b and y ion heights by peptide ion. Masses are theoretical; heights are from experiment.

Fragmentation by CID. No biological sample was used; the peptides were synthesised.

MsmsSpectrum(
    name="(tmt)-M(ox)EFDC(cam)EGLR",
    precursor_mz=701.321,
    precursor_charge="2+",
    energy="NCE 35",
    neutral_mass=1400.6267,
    mz_array=np.array([634.298, 768.344, 345.224, 1057.417, 896.393, 506.248, 1025.436, 1227.522, 1114.438, 749.325, 377.206, 653.317, 928.374, 474.267]),
    intensity_array=np.array([1000, 570, 290, 240, 170, 80, 80, 70, 60, 50, 40, 40, 30, 20]),
    ann=["y5+", "b4+", "y3+", "b6+", "y7+", "b2+", "y8+", "b8+", "b7+", "y6+", "b1+", "b3+", "b5+", "y4+"]
)

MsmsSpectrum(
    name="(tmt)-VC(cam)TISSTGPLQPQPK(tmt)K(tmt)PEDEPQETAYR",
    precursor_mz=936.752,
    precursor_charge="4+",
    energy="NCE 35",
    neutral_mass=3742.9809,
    mz_array=np.array([1186.137, 791.093, 917.849, 1073.581, 993.464, 1035.534, 703.401, 864.421, 903.825, 960.863, 1373.730, 716.056, 804.141, 790.433, 1334.586, 879.506, 1078.914, 1139.257, 978.513, 1355.234, 1108.491, 1190.630, 1245.671, 510.267, 590.317, 877.465, 1014.536, 922.832, 956.515, 1250.166, 1306.708, 329.239, 833.780, 1136.276, 1376.270, 1598.841, 489.269, 639.310, 846.426, 985.526, 1027.079, 1112.597, 1137.610, 1383.745, 1434.269, 1477.785, 1521.301]),
    intensity_array=np.array([1000, 410, 330, 280, 200, 190, 110, 110, 100, 100, 100, 90, 90, 80, 80, 70, 70, 70, 60, 60, 50, 50, 50, 40, 40, 40, 40, 30, 30, 30, 30, 20, 20, 20, 20, 20, 10, 10, 10, 10, 10, 10, 10, 10, 10, 10, 10]),
    ann=["y16++", "y16+++", "b19+++", "y14++", "y8+", "b8+", "b4+", "y7+", "y19+++", "b20+++", "b11+", "y14+++", "b16+++", "b5+", "y11+", "b18+++", "b23+++", "y26+++", "b7+", "y19++", "y9+", "b26+++", "b10+", "y4+", "b3+", "b6+", "y23+++", "y20+++", "y21+++", "y17++", "y18++", "b1+", "y17+++", "b25+++", "b19++", "b13+", "b2+", "y5+", "y12++", "y22+++", "b15++", "b24+++", "y15++", "y20++", "y21++", "y22++", "y23++"]
)

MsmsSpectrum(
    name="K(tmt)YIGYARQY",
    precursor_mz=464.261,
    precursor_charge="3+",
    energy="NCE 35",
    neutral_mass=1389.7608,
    mz_array=np.array([379.185, 521.328, 757.363, 427.752, 605.351, 634.413, 537.278, 317.710, 346.221, 350.674, 435.727, 700.341, 691.434, 182.081, 541.321, 310.140, 269.143, 261.168]),
    intensity_array=np.array([1000, 940, 700, 640, 540, 470, 450, 410, 260, 260, 200, 180, 150, 140, 140, 30, 20, 10]),
    ann=["y6++", "b2+", "y6+", "b5++", "b8++", "b3+", "y4+", "b3++", "b4++", "y5++", "y7++", "y5+", "b4+", "y1+", "b7++", "y2+", "y4++", "b2++"]
)

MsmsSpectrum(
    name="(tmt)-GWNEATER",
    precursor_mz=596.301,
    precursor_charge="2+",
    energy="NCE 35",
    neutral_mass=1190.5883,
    mz_array=np.array([716.357, 476.246, 1017.484, 787.394, 888.441, 287.192, 175.119, 719.332, 473.271, 905.411, 605.289, 304.162, 405.209, 453.209]),
    intensity_array=np.array([1000, 880, 750, 570, 380, 220, 180, 140, 130, 120, 60, 50, 30, 10]),
    ann=["b4+", "y4+", "b7+", "b5+", "b6+", "b1+", "y1+", "y6+", "b2+", "y7+", "y5+", "y2+", "y3+", "y7++"]
)

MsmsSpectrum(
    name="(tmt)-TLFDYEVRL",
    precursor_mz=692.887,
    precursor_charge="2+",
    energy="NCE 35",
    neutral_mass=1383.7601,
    mz_array=np.array([706.397, 998.503, 679.377, 387.271, 627.340, 869.461, 941.473, 444.302, 1054.557, 591.370, 1097.572, 331.218, 794.404, 288.203, 516.314]),
    intensity_array=np.array([1000, 680, 670, 500, 180, 90, 90, 80, 80, 70, 70, 60, 40, 10, 10]),
    ann=["b4+", "b6+", "y5+", "y3+", "b8++", "b5+", "y7+", "b2+", "y8+", "b3+", "b7+", "b1+", "y6+", "y2+", "y4+"]
)

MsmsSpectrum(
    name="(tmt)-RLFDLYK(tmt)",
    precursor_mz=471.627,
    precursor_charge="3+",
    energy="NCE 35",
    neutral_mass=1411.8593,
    mz_array=np.array([381.229, 652.423, 539.339, 376.276, 437.771, 457.763, 519.303, 193.639, 323.716, 761.451, 767.450, 386.271]),
    intensity_array=np.array([1000, 460, 160, 150, 40, 40, 30, 20, 20, 20, 20, 10]),
    ann=["b4++", "y3+", "y2+", "y1+", "b5++", "y5++", "b6++", "b1++", "b3++", "b4+", "y4+", "b1+"]
)

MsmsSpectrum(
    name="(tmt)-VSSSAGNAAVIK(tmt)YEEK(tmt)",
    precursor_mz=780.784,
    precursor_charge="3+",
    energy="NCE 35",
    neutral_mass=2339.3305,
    mz_array=np.array([1006.557, 983.038, 918.517, 634.361, 797.424, 919.525, 772.464, 505.318, 974.510, 577.845, 376.276, 683.921, 963.041, 1154.682, 853.996, 840.490, 1073.579, 832.436, 903.473, 1267.766, 329.239, 661.372, 719.440, 754.958, 1186.663, 590.335, 876.009, 416.271, 718.393, 503.303, 811.980, 1366.835, 1437.872, 399.216, 1508.909, 1679.973, 1543.921]),
    intensity_array=np.array([1000, 590, 580, 550, 450, 370, 330, 280, 280, 270, 260, 260, 260, 240, 210, 200, 200, 160, 160, 160, 150, 150, 150, 130, 130, 120, 110, 90, 90, 80, 50, 50, 30, 20, 20, 20, 10]),
    ann=["y15++", "b15++", "b14++", "y3+", "y4+", "y13++", "b12++", "y2+", "b9+", "y5++", "y1+", "y7++", "y14++", "y5+", "b13++", "y11++", "b10+", "b7+", "b8+", "y6+", "b1+", "b5+", "y8++", "y9++", "b11+", "b4+", "y12++", "b2+", "b6+", "b3+", "y10++", "y7+", "y8+", "y4++", "y9+", "y11+", "b12+"]
)

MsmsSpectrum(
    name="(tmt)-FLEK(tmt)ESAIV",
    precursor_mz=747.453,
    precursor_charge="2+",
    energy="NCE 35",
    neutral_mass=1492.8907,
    mz_array=np.array([632.371, 688.913, 596.853, 553.337, 619.365, 875.540, 1117.667, 377.239, 488.815, 1004.583, 490.323, 1105.666, 1263.735]),
    intensity_array=np.array([1000, 550, 260, 230, 90, 80, 80, 60, 50, 50, 40, 20, 20]),
    ann=["b7++", "b8++", "b6++", "b5++", "b3+", "y6+", "y8+", "b1+", "b4++", "y7+", "b2+", "b5+", "b7+"]
)

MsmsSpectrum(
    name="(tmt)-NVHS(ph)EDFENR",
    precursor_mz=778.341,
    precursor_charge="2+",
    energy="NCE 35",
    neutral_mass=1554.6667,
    mz_array=np.array([565.273, 991.408, 680.300, 809.342, 289.162, 580.340, 443.282, 344.213, 976.341, 1267.519, 747.339, 1113.400, 418.204, 691.285, 876.381, 1138.477, 1381.562, 1212.468, 634.263, 569.742]),
    intensity_array=np.array([1000, 410, 370, 300, 270, 260, 220, 150, 140, 130, 70, 60, 50, 50, 50, 50, 50, 40, 20, 10]),
    ann=["y4+", "b6+", "y5+", "y6+", "y2+", "b3+", "b2+", "b1+", "y7+", "b8+", "b4+", "y8+", "y3+", "b9++", "b5+", "b7+", "b9+", "y9+", "b8++", "b7++"]
)

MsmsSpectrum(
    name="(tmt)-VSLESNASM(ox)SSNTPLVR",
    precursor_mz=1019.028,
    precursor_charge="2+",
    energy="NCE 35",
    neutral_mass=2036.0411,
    mz_array=np.array([484.324, 658.397, 930.509, 1379.658, 529.355, 745.429, 859.472, 873.479]),
    intensity_array=np.array([1000, 1000, 1000, 1000, 500, 500, 500, 500]),
    ann=["y4+", "b4+", "b7+", "y13+", "b3+", "b5+", "b6+", "y8+"]
)

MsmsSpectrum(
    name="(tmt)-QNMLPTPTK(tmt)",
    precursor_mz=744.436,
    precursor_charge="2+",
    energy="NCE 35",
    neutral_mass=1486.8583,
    mz_array=np.array([772.477, 716.396, 603.312, 574.376, 885.561, 914.497, 472.272, 376.276, 1130.644, 358.229, 675.424, 1016.601, 1112.597, 477.323, 813.449]),
    intensity_array=np.array([1000, 870, 490, 470, 190, 160, 130, 120, 110, 100, 50, 50, 40, 20, 20]),
    ann=["y5+", "b4+", "b3+", "y3+", "y6+", "b6+", "b2+", "y1+", "y8+", "b1+", "y4+", "y7+", "b8+", "y2+", "b5+"]
)

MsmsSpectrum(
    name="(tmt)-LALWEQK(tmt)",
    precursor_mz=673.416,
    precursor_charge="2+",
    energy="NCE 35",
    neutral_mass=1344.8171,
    mz_array=np.array([527.375, 819.456, 414.291, 504.334, 1003.577, 343.254, 633.377, 842.497, 932.540, 376.276, 713.455, 970.556]),
    intensity_array=np.array([1000, 890, 790, 730, 710, 550, 550, 550, 450, 330, 330, 200]),
    ann=["b3+", "y4+", "b2+", "y2+", "y6+", "b1+", "y3+", "b5+", "y5+", "y1+", "b4+", "b6+"]
)